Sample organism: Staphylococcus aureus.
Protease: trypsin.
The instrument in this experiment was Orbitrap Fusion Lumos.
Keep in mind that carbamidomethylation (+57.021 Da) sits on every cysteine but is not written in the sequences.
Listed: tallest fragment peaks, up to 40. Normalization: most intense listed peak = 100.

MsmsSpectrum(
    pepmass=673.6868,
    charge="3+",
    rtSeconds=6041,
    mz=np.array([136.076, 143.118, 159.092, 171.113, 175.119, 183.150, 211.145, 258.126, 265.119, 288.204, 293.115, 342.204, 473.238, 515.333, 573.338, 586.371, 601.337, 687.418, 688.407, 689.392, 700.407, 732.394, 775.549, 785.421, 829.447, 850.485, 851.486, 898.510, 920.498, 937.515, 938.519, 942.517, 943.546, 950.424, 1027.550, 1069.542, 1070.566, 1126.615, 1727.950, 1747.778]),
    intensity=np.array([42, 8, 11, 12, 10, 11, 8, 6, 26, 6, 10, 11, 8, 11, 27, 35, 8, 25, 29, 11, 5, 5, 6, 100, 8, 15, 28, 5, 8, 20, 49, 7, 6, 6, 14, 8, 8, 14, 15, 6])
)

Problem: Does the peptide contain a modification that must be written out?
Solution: Yes, this peptide carries deamidation on N12.

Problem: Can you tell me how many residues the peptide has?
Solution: It has 17 residues.

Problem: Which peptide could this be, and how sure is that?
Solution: {"YEPLFDKVELPN(+0.98)GVELR": "very strong"}

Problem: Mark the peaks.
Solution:
785.421 → y7
136.076 → imm Y
573.338 → y5
265.119 → a2
1126.615 → y10
1027.550 → y9
342.204 → internal VEL
293.115 → b2
175.119 → y1
473.238 → internal PLFD
601.337 → internal PLFDK
288.204 → y2
700.407 → internal PLFDKV
898.510 → y8

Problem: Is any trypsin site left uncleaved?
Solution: missed=1; after K7.

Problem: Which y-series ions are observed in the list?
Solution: y1, y2, y5, y7, y8, y9 and y10.

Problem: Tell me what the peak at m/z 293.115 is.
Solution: m/z 293.115 is identified as b2, representing the first 2 residues (YE), charge 1+.